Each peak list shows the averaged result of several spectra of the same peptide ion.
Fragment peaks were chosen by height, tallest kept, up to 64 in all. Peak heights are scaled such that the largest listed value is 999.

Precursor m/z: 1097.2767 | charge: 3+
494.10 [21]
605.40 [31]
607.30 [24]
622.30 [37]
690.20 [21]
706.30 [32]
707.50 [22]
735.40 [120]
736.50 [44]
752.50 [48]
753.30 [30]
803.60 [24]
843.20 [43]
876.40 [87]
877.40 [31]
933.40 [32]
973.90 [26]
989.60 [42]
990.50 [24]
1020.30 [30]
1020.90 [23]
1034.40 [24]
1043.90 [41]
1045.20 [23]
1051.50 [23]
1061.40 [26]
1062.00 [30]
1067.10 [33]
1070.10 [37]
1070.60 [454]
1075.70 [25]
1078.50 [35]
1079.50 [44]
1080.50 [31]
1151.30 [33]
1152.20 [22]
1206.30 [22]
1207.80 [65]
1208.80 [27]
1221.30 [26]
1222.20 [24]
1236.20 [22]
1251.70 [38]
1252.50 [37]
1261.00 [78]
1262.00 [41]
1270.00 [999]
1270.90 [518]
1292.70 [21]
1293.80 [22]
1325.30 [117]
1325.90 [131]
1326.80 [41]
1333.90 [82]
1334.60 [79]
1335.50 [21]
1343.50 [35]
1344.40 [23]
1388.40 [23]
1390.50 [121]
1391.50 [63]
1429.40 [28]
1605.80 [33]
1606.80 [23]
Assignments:
  605.40 y7
  706.30 y8 +T
  876.40 y10 +GL
  989.60 y11 +L
  1251.70 y13 +YV
  1605.80 y17
  803.60 y17 2+
  1221.30 y24 2+
  1270.00 y25 2+ +P
  1333.90 y26 2+ +Q
  1390.50 y27 2+ +L
  752.50 b7
  1020.30 b19 2+
  1151.30 b21 2+ +YV
  1207.80 b22 2+ +L
  1236.20 b23 2+ +G
  1292.70 b24 2+ +L
  1343.50 b25 2+ +T
  1070.60 y12-H2O
  735.40 b7-NH3
  736.50 b7-NH3 isotope
  877.40 y10 isotope
  990.50 y11 isotope
  1252.50 y13 isotope
  1606.80 y17 isotope
Suggested sequence: ILGNLLQPPNERPELPSGIYVLGLTGISGSGK
Conf.: strong, 90%
Monoisotopic mass: 3288.8082 Da

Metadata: Source species: Rattus norvegicus. The spectra were recorded with CID fragmentation. Fragment tolerance: 0.5 m/z.